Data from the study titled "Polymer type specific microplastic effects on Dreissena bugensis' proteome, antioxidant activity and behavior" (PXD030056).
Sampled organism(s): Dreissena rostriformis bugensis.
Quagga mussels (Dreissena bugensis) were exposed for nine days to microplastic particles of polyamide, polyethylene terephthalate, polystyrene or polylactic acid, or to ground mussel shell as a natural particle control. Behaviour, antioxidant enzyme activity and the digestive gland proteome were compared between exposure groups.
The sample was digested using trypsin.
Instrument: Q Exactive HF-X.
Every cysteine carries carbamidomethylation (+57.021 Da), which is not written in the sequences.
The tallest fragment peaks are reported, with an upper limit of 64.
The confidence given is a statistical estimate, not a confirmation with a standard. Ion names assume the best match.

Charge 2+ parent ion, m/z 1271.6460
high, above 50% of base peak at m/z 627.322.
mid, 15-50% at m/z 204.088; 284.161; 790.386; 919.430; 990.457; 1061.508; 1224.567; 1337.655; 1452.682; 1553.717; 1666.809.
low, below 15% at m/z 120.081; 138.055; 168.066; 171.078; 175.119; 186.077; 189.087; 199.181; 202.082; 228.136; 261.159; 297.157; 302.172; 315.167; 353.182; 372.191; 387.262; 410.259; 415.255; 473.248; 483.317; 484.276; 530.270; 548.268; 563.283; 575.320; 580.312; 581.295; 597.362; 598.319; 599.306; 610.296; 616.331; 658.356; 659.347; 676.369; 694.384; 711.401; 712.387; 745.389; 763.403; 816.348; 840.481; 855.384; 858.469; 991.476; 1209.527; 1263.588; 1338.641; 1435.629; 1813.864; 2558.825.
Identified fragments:
175.119	y1 +R
473.248	y4 +PSN
530.270	y5 +G
627.322	y6 +P
790.386	y7 +Y
919.430	y8 +E
990.457	y9 +A
1061.508	y10 +A
1224.567	y11 +Y
1337.655	y12 +L
1452.682	y13 +D
1553.717	y14 +T
1666.809	y15 +L
1813.864	y16 +F
189.087	b2 +ST
302.172	b3 +L
415.255	b4 +I
616.331	b6 +NS
610.296	y6-NH3
171.078	b2-H2O
284.161	b3-H2O
598.319	b6-H2O
599.306	b6-NH3
711.401	b7-H2O
712.387	b7-NH3
858.469	b8-H2O
387.262	a4
202.082	int(NS)
228.136	int(IN)
261.159	int(LF)
297.157	int(INS-H2O)
315.167	int(INS)
120.081	immonium F
Top hit: STLINSLFLTDLYAAEYPGPSNR
Probability: 0.98
Other contenders: none found
Molecular formula: C115H176N28O37 | Calculated monoisotopic mass: 2541.2751 Da | Explained intensity: 76% | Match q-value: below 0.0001 | Protein: Septin-7 (DPMN_193082, A0A9D3Y618) | Protein positions: 126-148 | Stretches of unproven order: S1-T2, N5-S6, P20-N22